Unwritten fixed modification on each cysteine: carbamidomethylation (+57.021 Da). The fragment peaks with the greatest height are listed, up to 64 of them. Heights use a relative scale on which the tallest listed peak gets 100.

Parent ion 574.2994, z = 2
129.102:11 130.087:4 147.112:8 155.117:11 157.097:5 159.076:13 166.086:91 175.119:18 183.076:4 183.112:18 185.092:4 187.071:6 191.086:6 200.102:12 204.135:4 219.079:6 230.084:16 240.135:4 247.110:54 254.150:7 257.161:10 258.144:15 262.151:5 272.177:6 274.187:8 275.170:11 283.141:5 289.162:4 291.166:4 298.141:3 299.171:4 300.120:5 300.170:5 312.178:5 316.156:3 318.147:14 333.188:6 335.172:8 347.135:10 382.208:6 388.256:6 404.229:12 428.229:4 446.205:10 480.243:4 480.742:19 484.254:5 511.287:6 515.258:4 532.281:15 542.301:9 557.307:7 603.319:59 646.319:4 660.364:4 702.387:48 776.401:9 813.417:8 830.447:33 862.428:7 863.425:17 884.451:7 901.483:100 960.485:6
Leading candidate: VM(ox)AQVAQAASR (secure, 99%)
Formula: C46H82N16O16S | Calculated mass: 1146.5815 Da | Intensity explained: 56% | Bonds covered: 8 of 10 | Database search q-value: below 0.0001 | Order taken from the database: V1-M2, Q7-A8
Peak identities: 159.076 -> internal AS, 175.119 -> y1, 183.112 -> b2-CH4SO, 191.086 -> internal M(ox)A-CO, 200.102 -> internal AQ, 219.079 -> internal M(ox)A, 247.110 -> b2, 254.150 -> b3-CH4SO, 262.151 -> y2, 299.171 -> internal AQV, 318.147 -> b3, 333.188 -> y3, 347.135 -> internal M(ox)AQ, 382.208 -> b4-CH4SO, 446.205 -> b4, 515.258 -> y5-NH3, 532.281 -> y5, 542.301 -> precursor-CH4SO 2+, 603.319 -> y6, 702.387 -> y7, 813.417 -> y8-NH3, 830.447 -> y8, 884.451 -> y9-NH3, 901.483 -> y9

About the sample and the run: Digestion of the proteins employed trypsin. Fragmentation was carried out by HCD, with Q Exactive as the instrument.